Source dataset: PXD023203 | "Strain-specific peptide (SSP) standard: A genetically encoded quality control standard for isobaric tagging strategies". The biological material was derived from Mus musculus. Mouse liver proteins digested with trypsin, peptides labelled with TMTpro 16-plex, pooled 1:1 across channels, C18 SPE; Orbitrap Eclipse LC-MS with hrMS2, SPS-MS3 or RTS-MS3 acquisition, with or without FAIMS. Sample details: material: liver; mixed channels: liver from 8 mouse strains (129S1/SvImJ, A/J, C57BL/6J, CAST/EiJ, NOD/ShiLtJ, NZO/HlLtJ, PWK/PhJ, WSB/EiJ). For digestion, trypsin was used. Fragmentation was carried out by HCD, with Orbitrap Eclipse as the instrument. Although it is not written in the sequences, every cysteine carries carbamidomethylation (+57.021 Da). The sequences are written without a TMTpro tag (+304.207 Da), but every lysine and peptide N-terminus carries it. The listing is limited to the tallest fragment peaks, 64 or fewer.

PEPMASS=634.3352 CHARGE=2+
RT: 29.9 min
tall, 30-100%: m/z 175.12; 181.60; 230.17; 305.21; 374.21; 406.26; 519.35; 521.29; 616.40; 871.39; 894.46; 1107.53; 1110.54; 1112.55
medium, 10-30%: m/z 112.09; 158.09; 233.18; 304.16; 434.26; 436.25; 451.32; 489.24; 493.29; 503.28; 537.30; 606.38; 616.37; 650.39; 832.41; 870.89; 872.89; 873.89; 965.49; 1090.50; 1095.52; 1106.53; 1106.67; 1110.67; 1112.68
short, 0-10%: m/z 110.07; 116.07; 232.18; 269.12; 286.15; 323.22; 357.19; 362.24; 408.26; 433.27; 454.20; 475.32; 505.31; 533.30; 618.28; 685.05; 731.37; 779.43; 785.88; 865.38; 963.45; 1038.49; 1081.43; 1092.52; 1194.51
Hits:
- MTLEDAQR (0.99)
PTMs: only the fixed ones
Elemental formula: C46[13C]7H91N13[15N]2O18S
Precursor error: -0.3 ppm
Bond coverage: 7 of 7
Protein match: Kynurenine formamidase (Afmid, Q8K4H1)
Protein positions: 211-218
Measured neutral mass: 1266.656 Da
Stretches of unproven order: none
Annotation: imm R-NH3 = 112.09, y1-NH3 = 158.09, y1 = 175.12, y2-NH3 = 286.15, cleaved tag = 305.21, y3-NH3 = 357.19, y3 = 374.21, a1 = 408.26, b1 = 436.25, y4 = 489.24, b2 = 537.30, y5 = 618.28, b3 = 650.39, y6 = 731.37, b4 = 779.43, y7 = 832.41, b5 = 894.46, b6 = 965.49